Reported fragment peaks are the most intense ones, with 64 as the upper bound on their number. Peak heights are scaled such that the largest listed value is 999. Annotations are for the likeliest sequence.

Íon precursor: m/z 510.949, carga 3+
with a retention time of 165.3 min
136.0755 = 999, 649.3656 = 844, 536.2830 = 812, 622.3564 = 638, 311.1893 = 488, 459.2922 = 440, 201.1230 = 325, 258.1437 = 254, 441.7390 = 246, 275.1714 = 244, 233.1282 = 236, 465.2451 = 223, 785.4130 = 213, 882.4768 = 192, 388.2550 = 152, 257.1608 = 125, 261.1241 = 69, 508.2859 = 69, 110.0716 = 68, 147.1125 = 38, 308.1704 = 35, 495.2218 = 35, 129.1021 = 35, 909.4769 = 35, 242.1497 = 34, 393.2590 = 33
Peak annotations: 110.0716 H immonium | 129.1021 y1-H2O | 136.0755 Y immonium | 147.1125 y1 | 201.1230 a2 | 233.1282 b4++ | 242.1497 int. IQ | 257.1608 y2-H2O | 258.1437 y2-NH3 | 261.1241 int. PY | 275.1714 y2 | 308.1704 int. VHA | 388.2550 y3 | 441.7390 y7++ | 459.2922 y4 | 465.2451 b4 | 495.2218 int. PYYA | 508.2859 a5 | 536.2830 b5 | 622.3564 y5 | 649.3656 b6 | 785.4130 y6 | 882.4768 y7 | 909.4769 b8
Top candidate: DLVHAIPYYAIQK
Reliability: 99%
Elemental formula: C73H111N17O19
Intensity explained: 92%
Bond coverage: 9 of 12
Protein: Aconitate hydratase B (acnB, Q88KF1)
Protein's organism: Pseudomonas putida

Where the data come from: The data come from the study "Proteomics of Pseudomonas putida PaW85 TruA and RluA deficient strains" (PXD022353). The sample originates from Pseudomonas putida KT2440. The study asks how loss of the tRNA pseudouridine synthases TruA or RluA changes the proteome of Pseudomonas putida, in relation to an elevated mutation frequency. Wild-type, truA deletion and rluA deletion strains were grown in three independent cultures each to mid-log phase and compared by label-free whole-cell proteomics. Enzymatic digestion was performed using trypsin. Run on LTQ Orbitrap XL.